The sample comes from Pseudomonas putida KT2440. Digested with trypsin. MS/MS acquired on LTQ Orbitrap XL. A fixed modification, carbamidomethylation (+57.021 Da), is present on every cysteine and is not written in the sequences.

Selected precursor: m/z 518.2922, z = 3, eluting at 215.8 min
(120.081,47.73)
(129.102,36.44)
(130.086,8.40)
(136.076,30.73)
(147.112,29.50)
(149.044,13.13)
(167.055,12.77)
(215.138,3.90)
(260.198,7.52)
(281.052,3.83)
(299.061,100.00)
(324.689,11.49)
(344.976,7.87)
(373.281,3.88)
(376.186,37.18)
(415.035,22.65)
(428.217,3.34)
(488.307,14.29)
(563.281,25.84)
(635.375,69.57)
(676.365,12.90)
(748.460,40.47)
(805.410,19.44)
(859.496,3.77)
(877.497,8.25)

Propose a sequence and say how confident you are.
YKEAALEIFDLIK 99%

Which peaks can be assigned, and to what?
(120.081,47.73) F immonium
(129.102,36.44) y1-18
(130.086,8.40) y1-17
(136.076,30.73) Y immonium
(147.112,29.50) y1
(149.044,13.13) unassigned
(167.055,12.77) unassigned
(215.138,3.90) unassigned
(260.198,7.52) y2
(281.052,3.83) unassigned
(299.061,100.00) unassigned
(324.689,11.49) unassigned
(344.976,7.87) unassigned
(373.281,3.88) y3
(376.186,37.18) internal-IFD
(415.035,22.65) unassigned
(428.217,3.34) unassigned
(488.307,14.29) y4
(563.281,25.84) b5
(635.375,69.57) y5
(676.365,12.90) b6
(748.460,40.47) y6
(805.410,19.44) b7
(859.496,3.77) y7-18
(877.497,8.25) y7